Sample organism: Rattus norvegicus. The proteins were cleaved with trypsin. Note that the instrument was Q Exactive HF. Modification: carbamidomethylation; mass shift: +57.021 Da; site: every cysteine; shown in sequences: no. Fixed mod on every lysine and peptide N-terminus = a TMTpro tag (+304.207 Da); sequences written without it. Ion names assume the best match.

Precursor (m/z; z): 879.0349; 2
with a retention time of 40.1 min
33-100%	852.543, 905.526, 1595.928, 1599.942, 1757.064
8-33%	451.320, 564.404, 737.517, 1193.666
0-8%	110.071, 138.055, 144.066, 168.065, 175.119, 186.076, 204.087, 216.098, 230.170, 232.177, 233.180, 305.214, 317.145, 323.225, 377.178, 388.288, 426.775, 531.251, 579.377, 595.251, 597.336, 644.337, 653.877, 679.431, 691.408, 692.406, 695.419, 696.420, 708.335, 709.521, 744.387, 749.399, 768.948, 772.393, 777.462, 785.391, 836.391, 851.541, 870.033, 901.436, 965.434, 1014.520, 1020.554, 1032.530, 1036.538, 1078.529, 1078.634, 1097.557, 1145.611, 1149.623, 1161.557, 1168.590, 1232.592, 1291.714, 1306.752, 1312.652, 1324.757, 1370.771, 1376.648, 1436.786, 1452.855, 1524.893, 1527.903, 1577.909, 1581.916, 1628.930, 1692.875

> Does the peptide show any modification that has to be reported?
No, none to report.

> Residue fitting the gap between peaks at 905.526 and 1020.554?
The peaks are 115.028 apart, matching aspartate (D) with residue mass 115.027.

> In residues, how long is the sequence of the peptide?
7 residues.

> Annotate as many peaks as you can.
[(305.214, "whole tag"), (451.320, "y1+"), (564.404, "y2+"), (597.336, "b5++"), (653.877, "b6++"), (679.431, "y3+"), (709.521, "a1+"), (737.517, "b1+"), (852.543, "b2+"), (870.033, "parent-H2O++"), (905.526, "y5+"), (1020.554, "y6+"), (1078.634, "b4+"), (1193.666, "b5+"), (1306.752, "b6+"), (1757.064, "parent+")]

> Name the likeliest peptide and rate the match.
KDPEDIK 0.95